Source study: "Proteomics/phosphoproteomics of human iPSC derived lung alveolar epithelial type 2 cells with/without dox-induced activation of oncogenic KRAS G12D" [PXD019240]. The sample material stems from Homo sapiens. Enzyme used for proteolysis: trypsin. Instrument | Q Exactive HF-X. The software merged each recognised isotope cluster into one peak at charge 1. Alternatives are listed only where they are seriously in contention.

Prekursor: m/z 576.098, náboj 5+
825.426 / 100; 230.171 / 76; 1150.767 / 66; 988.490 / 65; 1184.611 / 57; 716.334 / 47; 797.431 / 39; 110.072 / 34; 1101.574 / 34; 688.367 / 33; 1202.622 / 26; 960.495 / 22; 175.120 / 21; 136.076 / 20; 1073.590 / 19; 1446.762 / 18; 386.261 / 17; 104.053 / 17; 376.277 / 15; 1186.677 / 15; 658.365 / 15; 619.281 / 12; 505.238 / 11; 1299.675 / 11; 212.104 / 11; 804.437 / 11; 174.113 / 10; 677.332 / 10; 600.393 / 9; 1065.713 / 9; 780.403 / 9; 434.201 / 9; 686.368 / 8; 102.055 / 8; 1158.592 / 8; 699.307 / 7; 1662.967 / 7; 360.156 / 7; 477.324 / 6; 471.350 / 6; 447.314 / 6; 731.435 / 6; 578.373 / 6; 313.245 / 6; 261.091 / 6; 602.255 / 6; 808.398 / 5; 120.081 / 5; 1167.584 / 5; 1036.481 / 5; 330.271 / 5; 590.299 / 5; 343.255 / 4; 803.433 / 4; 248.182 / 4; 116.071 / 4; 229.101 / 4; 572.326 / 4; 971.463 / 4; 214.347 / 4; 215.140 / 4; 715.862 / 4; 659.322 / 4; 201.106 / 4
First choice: [TMT6plex]-IC[Carbamidomethyl]ANHYITPMMELK[TMT6plex]PNAGSDR (prob. 0.99)
PTMs: a TMT 6/10/11-plex tag on the N-terminus, carbamidomethylation on C2 and a TMT 6/10/11-plex tag on K14 | Chemical formula: C118[13C]8H204N32[15N]2O36S3 | Explained intensity: 77% | Cleavages seen: 16 of 20 | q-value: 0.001 | From protein: Ran-specific GTPase-activating protein (RANBP1, P43487) | Organism: Homo sapiens
Assigned peaks: {"imm(E)": 102.06, "imm(M)": 104.05, "imm(H)": 110.07, "imm(Y)": 136.08, "y1": 175.12, "int. PM-CO": 201.11, "int. PN": 212.10, "int. IT": 215.14, "int. PM": 229.10, "cleaved tag": 230.17, "int. ME": 261.09, "b1": 343.26, "y3-NH3": 360.16, "y4": 434.20, "int. LK[TMT6plex]": 471.35, "y5": 505.24, "int. ELK[TMT6plex]": 600.39, "y6-NH3": 602.26, "y6": 619.28, "y10 2+": 658.37, "b4": 688.37, "y7-NH3": 699.31, "b10 2+": 715.86, "y7": 716.33, "int. MELK[TMT6plex]": 731.44, "y12-H2O 2+": 780.40, "a5": 797.43, "b5-NH3": 808.40, "b5": 825.43, "a6": 960.50, "b6-NH3": 971.46, "b6": 988.49, "y8": 1073.59, "b7": 1101.57, "b8-H2O": 1184.61, "y9": 1186.68, "b8": 1202.62, "b9": 1299.68, "y11": 1446.76}